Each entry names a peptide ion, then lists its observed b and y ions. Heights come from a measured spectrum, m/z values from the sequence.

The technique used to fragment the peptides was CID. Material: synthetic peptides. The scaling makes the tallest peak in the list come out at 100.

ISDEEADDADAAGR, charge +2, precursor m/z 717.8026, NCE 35
[
201.1234  1 <b2+>
232.1404  11 <y2+>
303.1775  11 <y3+>
316.1503  4 <b3+>
338.1565  1 <y7++>
374.2146  26 <y4+>
431.1885  1 <y9++>
445.1929  11 <b4+>
489.2416  31 <y5+>
495.7098  3 <y10++>
560.2311  31 <y11++>
560.2787  31 <y6+>
574.2355  19 <b5+>
617.7446  10 <y12++>
645.2726  17 <b6+>
661.2606  11 <y13++>
675.3057  38 <y7+>
760.2996  17 <b7+>
790.3326  87 <y8+>
861.3697  100 <y9+>
875.3265  16 <b8+>
946.3636  12 <b9+>
990.4123  51 <y10+>
1061.3905  15 <b10+>
1119.4548  14 <y11+>
1132.4276  10 <b11+>
1203.4647  15 <b12+>
1234.4818  21 <y12+>
1260.4862  2 <b13+>
1321.5139  9 <y13+>
]

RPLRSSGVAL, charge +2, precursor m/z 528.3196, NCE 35
[
203.1390  15 <y2+>
254.1611  6 <b2+>
302.2074  2 <y3+>
305.6928  6 <b5++>
345.2007  1 <y7++>
349.2088  7 <b6++>
367.2452  6 <b3+>
377.7196  11 <b7++>
427.2538  19 <b8++>
446.2609  1 <y5+>
450.2691  11 <y9++>
462.7723  100 <b9++>
523.3463  2 <b4+>
533.2930  1 <y6+>
610.3784  1 <b5+>
689.3940  3 <y7+>
697.4104  5 <b6+>
754.4318  1 <b7+>
802.4781  7 <y8+>
853.5002  1 <b8+>
899.5309  68 <y9+>
924.5374  4 <b9+>
]

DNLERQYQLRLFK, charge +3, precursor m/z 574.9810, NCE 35
[
204.1363  1 <y3++>
230.0771  14 <b2+>
282.1868  1 <y4++>
294.1812  3 <y2+>
338.7289  2 <y5++>
343.1612  3 <b3+>
378.6854  1 <b6++>
402.7581  2 <y6++>
407.2653  3 <y3+>
460.2170  5 <b7++>
472.2038  3 <b4+>
484.2898  6 <y7++>
524.2463  4 <b8++>
548.3191  7 <y8++>
563.3664  17 <y4+>
580.7884  1 <b9++>
626.3697  15 <y9++>
628.3049  5 <b5+>
658.8389  16 <b10++>
676.4504  19 <y5+>
690.8909  62 <y10++>
715.3810  21 <b11++>
747.4330  73 <y11++>
756.3635  8 <b6+>
788.9152  100 <b12++>
804.4545  32 <y12++>
804.5090  32 <y6+>
919.4268  3 <b7+>
967.5724  3 <y7+>
1047.4854  1 <b8+>
1095.6310  1 <y8+>
1160.5695  1 <b9+>
1251.7321  1 <y9+>
1429.7546  1 <b11+>
]

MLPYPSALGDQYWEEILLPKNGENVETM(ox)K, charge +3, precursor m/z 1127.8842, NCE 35
[
342.1846  6 <b3+>
369.1786  7 <y6++>
395.1959  7 <y3+>
433.6998  3 <y7++>
462.2106  2 <y8++>
505.2479  28 <b4+>
519.2321  1 <y9++>
524.2385  10 <y4+>
583.2795  5 <y10++>
602.3007  12 <b5+>
623.3069  7 <y5+>
631.8059  55 <y11++>
688.3480  20 <y12++>
689.3327  17 <b6+>
737.3498  16 <y6+>
760.3698  29 <b7+>
801.4320  23 <y14++>
865.9533  17 <y15++>
873.4539  38 <b8+>
923.4139  10 <y8+>
930.4746  15 <y16++>
930.4753  15 <b9+>
1023.5142  19 <y17++>
1037.4568  26 <y9+>
1045.5023  22 <b10+>
1105.0459  40 <y18++>
1165.5518  13 <y10+>
1169.0752  34 <y19++>
1173.5609  10 <b11+>
1230.1194  14 <b21++>
1258.6301  7 <b22++>
1262.6045  100 <y11+>
1323.1515  22 <b23++>
1336.6241  8 <b12+>
1375.6886  25 <y12+>
1380.1729  10 <b24++>
1494.2284  7 <b26++>
1520.7340  24 <y26++>
1522.7035  26 <b13+>
1544.7522  6 <b27++>
1601.8567  3 <y14+>
1618.2699  11 <b28++>
1651.7461  5 <b14+>
1730.8993  3 <y15+>
1780.7887  7 <b15+>
1859.9419  3 <y16+>
1893.8728  2 <b16+>
]

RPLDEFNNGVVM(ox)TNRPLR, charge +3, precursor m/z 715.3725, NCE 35
[
254.1611  4 <b2+>
271.1821  2 <y4++>
288.2030  1 <y2+>
306.1610  1 <b5++>
328.2036  4 <y5++>
367.2452  5 <b3+>
378.7274  3 <y6++>
379.6952  1 <b6++>
385.2558  14 <y3+>
436.7167  1 <b7++>
452.2451  2 <y7++>
482.2722  57 <b4+>
493.7382  4 <b8++>
501.7793  2 <y8++>
522.2489  19 <b9++>
541.3569  2 <y4+>
551.3135  2 <y9++>
571.7831  8 <b10++>
579.8242  2 <y10++>
611.3148  13 <b5+>
636.8457  3 <y11++>
655.3998  3 <y5+>
745.3588  2 <b13++>
756.4475  2 <y6+>
758.3832  5 <b6+>
767.4014  30 <y13++>
802.3803  1 <b14++>
831.9227  100 <y14++>
872.4261  9 <b7+>
880.4308  19 <b15++>
889.4362  23 <y15++>
903.4829  2 <y7+>
928.9572  1 <b16++>
945.9781  16 <y16++>
985.4993  45 <b17++>
986.4690  24 <b8+>
1043.4905  27 <b9+>
1101.6198  1 <y9+>
1142.5588  11 <b10+>
1158.6412  1 <y10+>
1241.6273  4 <b11+>
1272.6841  1 <y11+>
1603.7533  1 <b14+>
]

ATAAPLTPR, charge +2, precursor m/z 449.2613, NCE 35
[
173.0921  7 <b2+>
175.1190  1 <y1+>
243.6554  1 <y4++>
244.1292  9 <b3+>
272.1717  6 <y2+>
292.1818  14 <y5++>
315.1663  46 <b4+>
327.7003  3 <y6++>
363.2189  4 <y7++>
373.2194  3 <y3+>
412.2191  1 <b5+>
413.7427  3 <y8++>
486.3035  2 <y4+>
525.3031  2 <b6+>
583.3562  100 <y5+>
626.3508  3 <b7+>
654.3933  13 <y6+>
723.4036  1 <b8+>
725.4304  21 <y7+>
826.4781  1 <y8+>
]